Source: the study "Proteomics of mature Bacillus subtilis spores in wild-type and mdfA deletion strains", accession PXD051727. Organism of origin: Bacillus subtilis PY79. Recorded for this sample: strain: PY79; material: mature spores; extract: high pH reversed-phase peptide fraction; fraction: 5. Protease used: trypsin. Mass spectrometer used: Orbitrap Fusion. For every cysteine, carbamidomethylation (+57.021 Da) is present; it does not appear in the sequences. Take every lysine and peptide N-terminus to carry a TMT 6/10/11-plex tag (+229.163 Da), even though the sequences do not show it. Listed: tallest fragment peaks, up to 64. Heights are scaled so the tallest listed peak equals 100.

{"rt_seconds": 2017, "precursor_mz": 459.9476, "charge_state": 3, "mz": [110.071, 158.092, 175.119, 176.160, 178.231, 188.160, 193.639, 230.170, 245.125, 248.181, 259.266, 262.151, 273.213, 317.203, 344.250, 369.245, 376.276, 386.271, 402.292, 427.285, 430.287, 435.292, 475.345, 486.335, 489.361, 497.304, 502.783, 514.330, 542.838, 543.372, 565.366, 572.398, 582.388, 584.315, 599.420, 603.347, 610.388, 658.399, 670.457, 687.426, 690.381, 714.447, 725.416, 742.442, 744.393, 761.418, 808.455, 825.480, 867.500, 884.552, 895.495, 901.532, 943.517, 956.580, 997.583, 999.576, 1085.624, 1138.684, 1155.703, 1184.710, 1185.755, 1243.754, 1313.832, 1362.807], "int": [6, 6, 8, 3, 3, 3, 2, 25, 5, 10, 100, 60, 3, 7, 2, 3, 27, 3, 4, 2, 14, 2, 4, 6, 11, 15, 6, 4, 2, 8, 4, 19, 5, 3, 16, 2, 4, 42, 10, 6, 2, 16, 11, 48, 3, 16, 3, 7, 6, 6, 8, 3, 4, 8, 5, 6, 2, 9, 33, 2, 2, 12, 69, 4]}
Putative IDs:
#1 RQIDM(+15.99)LK	confident
Formula: C54[13C]8H110N14[15N]2O16S | Monoisotopic mass: 1376.8216 Da | Explained intensity: 29% | Protein match: Protein-arginine kinase activator protein (mcsA, P37569) | Residues: 140-146 | Species: Bacillus subtilis | Neutral mass: 1376.821 Da
Fragment matches:
b1++	193.639
tag ion	230.170
y1	376.276
b1	386.271
a2	486.335
y2	489.361
b2-NH3	497.304
b2	514.330
y3-CH4SO	572.398
a3	599.420
b3-NH3	610.388
y4-CH4SO	687.426
a4	714.447
b4-NH3	725.416
b4	742.442
b5-CH4SO	825.480